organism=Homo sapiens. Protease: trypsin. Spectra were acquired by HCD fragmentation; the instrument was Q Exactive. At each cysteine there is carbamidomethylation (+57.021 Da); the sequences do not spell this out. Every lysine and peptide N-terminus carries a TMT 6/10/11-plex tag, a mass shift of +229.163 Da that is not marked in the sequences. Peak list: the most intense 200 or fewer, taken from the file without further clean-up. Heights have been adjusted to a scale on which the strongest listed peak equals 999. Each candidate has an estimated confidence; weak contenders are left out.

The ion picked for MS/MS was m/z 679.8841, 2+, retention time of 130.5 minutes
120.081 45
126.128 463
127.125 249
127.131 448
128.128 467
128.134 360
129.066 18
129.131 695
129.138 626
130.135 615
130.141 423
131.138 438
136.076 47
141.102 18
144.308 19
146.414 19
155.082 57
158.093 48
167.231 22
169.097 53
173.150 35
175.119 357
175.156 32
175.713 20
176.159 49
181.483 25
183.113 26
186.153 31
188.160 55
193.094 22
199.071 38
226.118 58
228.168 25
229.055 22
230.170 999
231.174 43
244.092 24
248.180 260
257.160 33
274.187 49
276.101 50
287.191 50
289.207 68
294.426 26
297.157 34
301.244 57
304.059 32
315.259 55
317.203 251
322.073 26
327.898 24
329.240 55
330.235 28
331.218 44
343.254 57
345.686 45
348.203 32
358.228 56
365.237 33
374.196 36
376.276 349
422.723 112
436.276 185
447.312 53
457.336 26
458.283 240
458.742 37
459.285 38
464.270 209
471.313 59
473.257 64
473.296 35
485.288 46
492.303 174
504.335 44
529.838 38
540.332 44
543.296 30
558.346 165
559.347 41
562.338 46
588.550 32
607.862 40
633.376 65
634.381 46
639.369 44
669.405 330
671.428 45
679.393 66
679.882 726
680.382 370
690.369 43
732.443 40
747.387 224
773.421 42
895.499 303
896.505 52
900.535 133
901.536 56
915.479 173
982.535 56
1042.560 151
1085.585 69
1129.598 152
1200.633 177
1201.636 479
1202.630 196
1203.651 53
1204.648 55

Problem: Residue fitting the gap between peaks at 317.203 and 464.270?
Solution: The spacing comes out at 147.067. That corresponds to phenylalanine (F), residue mass 147.068.

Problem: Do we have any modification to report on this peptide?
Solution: No modifications to list.

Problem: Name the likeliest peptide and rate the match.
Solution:
* SFPEGPAVAVR (confident, 99%)

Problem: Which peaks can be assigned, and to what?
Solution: 120.08 immonium F, 126.13 reporter ion, 127.13 reporter ion, 127.13 reporter ion, 128.13 reporter ion, 128.13 reporter ion, 129.13 reporter ion, 129.14 reporter ion, 130.14 reporter ion, 130.14 reporter ion, 131.14 reporter ion, 158.09 y1-NH3, 175.12 y1, 226.12 GPA internal, 230.17 tag ion, 231.17 tag ion 13C, 257.16 y2-NH3, 274.19 y2, 289.21 a1, 317.20 b1, 436.28 a2, 464.27 b2, 669.41 y7, 679.88 prec 2+, 680.38 prec 2+ 13C, 690.37 b4, 747.39 b5, 895.50 y9, 896.51 y9 13C, 915.48 b7, 1042.56 y10, 1085.59 b9